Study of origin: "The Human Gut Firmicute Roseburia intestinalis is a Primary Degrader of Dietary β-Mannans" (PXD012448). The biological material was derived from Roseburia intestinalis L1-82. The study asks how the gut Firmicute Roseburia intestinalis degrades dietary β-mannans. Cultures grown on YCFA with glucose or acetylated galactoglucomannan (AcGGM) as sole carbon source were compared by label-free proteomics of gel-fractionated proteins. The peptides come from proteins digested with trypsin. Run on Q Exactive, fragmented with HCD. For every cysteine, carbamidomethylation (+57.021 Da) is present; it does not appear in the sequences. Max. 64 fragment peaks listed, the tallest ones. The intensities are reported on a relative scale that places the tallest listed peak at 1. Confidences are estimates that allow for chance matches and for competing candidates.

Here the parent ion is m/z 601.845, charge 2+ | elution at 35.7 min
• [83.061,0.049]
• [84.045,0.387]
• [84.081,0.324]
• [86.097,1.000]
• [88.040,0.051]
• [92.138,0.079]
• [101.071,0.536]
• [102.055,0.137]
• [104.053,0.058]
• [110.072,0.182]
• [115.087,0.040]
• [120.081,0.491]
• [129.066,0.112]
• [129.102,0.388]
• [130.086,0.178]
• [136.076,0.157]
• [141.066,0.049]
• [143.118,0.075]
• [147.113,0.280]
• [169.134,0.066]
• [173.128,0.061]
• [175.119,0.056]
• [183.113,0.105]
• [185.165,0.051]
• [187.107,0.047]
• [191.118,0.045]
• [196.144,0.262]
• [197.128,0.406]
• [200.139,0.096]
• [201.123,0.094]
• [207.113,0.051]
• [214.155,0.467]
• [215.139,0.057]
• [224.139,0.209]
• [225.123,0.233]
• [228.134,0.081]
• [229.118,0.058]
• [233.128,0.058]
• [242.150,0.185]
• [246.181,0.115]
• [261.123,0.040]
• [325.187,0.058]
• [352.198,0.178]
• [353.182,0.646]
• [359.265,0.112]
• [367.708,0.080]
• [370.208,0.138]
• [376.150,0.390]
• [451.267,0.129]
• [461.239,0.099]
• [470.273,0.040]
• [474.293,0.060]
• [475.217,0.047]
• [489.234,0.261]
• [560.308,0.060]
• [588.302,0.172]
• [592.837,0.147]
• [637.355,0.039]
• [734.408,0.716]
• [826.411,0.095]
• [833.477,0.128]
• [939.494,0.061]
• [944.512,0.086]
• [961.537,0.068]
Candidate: QLQVPYDLVK - near certain, 99%
Modifications: none
Formula: C56H91N13O16
Monoisotopic mass: 1201.6707 Da
Matched intensity: 80%
Cleavages seen: 8 of 9
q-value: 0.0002
From protein: Pyridoxal 5'-phosphate synthase subunit PdxS (pdxS, C7GBJ9)
Location: 192-201
Organism: Roseburia intestinalis
Stretches of unproven order: Q1-L2
Annotation: 84.045 is imm. Q-NH3, 84.081 is imm. K-NH3, 86.097 is imm. L/I, 88.040 is imm. D, 101.071 is a1, 129.102 is y1-H2O, 130.086 is y1-NH3, 136.076 is imm. Y, 147.113 is y1, 169.134 is internal VP-CO, 197.128 is internal VP, 200.139 is internal QV-CO, 201.123 is internal DL-CO, 214.155 is a2, 224.139 is b2-H2O, 225.123 is b2-NH3, 228.134 is internal QV, 229.118 is internal DL, 233.128 is internal PY-CO, 242.150 is b2, 246.181 is y2, 261.123 is internal PY, 325.187 is internal QVP, 352.198 is b3-H2O, 353.182 is b3-NH3, 359.265 is y3, 367.708 is y6++, 370.208 is b3, 376.150 is internal PYD, 451.267 is b4-H2O, 474.293 is y4, 475.217 is internal VPYD, 489.234 is internal PYDL, 588.302 is internal PYDLV, 592.837 is p-H2O++, 637.355 is y5, 734.408 is y6, 826.411 is b7-H2O, 833.477 is y7, 939.494 is b8-H2O, 944.512 is y8-NH3, 961.537 is y8